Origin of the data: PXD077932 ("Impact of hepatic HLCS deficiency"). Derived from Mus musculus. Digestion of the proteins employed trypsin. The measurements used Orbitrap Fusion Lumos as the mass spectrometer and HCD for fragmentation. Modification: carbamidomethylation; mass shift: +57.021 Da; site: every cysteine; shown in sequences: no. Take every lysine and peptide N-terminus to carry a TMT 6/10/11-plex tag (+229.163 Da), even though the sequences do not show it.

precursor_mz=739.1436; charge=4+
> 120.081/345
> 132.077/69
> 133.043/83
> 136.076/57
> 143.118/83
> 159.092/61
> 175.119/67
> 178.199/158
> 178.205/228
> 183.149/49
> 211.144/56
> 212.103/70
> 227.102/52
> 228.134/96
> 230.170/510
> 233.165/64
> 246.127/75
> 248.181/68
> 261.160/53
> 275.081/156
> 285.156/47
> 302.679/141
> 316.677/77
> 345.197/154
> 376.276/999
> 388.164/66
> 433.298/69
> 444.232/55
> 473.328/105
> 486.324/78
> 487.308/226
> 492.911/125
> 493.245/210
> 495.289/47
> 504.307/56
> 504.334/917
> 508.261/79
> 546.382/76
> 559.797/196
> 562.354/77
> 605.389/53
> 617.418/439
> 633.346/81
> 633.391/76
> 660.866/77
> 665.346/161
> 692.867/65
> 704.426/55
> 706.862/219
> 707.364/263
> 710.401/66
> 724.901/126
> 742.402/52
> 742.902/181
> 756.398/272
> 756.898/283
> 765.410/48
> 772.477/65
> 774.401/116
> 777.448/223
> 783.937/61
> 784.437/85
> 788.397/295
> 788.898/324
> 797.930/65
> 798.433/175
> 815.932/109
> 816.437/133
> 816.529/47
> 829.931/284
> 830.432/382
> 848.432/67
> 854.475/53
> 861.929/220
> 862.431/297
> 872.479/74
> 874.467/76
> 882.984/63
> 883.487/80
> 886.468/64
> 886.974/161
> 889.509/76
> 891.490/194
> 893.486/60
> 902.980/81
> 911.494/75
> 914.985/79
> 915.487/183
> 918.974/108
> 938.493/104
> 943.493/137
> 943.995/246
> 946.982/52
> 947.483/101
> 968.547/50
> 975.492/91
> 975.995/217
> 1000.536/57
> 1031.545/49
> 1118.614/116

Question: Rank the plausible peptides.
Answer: DYPRPIM(ox)PNM(ox)VFIGGINCLQK
Estimated probability: 99%

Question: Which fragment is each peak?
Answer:
m/z 120.081: Imm-F
m/z 133.043: Imm-C(cam)
m/z 136.076: Imm-Y
m/z 228.134: internal IGG
m/z 230.170: intact tag
m/z 285.156: internal GIN
m/z 345.197: b1
m/z 376.276: y1
m/z 388.164: internal INC
m/z 486.324: y2-H2O
m/z 487.308: y2-NH3
m/z 504.334: y2
m/z 508.261: b2
m/z 559.797: b7++
m/z 617.418: y3
m/z 665.346: b9++
m/z 777.448: y4
m/z 788.397: b11++
m/z 788.898: b11++ iso1
m/z 861.929: b12++
m/z 862.431: b12++ iso1
m/z 874.467: y5-NH3
m/z 891.490: y5
m/z 946.982: b14++
m/z 947.483: b14++ iso1
m/z 975.492: b15++
m/z 1118.614: y8

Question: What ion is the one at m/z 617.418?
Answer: m/z 617.418, ion y3, the last 3 residues (LQK), charge 1+.

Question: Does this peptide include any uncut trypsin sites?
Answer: None were missed.

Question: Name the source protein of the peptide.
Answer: UDP-glucuronosyltransferase 1A1 (Ugt1a1, Q63886), residues 265 to 285 (shared; other genes: 1).